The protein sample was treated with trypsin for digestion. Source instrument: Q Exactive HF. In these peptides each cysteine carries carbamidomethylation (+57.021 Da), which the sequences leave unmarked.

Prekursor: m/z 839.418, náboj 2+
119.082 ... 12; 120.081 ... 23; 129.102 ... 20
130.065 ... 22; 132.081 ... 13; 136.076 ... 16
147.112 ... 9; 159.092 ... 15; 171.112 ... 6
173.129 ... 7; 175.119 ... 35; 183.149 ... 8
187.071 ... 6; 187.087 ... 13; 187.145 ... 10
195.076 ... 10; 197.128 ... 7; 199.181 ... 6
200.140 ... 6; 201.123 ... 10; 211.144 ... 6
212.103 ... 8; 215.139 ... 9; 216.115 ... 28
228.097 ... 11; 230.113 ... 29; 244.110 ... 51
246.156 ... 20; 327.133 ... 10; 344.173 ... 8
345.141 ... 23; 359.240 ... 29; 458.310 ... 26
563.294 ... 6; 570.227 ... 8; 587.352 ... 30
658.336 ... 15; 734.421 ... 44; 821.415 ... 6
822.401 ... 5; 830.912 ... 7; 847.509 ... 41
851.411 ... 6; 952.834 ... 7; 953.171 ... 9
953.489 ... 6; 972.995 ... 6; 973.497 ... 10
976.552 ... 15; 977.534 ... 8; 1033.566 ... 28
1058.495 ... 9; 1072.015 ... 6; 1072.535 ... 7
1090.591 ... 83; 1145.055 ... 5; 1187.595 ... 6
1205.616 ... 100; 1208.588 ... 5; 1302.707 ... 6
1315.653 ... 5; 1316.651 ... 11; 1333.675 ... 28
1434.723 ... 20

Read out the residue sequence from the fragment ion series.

Precursor m/z = 839.418, charge = 2+, neutral mass = 1676.821 Da.

The y ions, taken from the C-terminus, build up from water plus a proton (19.018):
y1 175.119: +156.101 = R
y2 246.156: +71.037 = A
y3 359.240: +113.084 = L/I
y4 458.310: +99.070 = V
y5 587.352: +129.042 = E
y6 734.421: +147.069 = F
y7 847.509: +113.088 = L/I
y8 976.552: +129.043 = E
y9 1033.566: +57.014 = G
y10 1090.591: +57.025 = G
y11 1205.616: +115.025 = D
y12 1333.675: +128.059 = Q
y13 1434.723: +101.048 = T
Intact peptide (MH+) less the final y ion: 243.11 = tentatively D + K, or G + W, order unknown

Reading, N- to C-terminus: (243.11 Da)TQDGGELFEVLAR (unresolved stretches are given as masses). Mass does not tell L from I, so L stands for either.

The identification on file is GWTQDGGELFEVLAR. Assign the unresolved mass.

243.11: GW, 243.101 by calculation
The peptide's calculated mass is 1676.816 Da.

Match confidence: near certain
Peak annotations:
1205.616,y11
1090.591,y10
244.110,b2
734.421,y6
847.509,y7
175.119,y1
587.352,y5
359.240,y3
230.113,int TQ
1033.566,y9
216.115,a2
1333.675,y12
458.310,y4
345.141,int TQD
120.081,F immonium
246.156,y2
1434.723,y13
976.552,y8
159.092,W immonium
658.336,y12-H2O++
1316.651,y12-NH3
212.103,int TQ-H2O
570.227,b5-H2O
187.071,int GE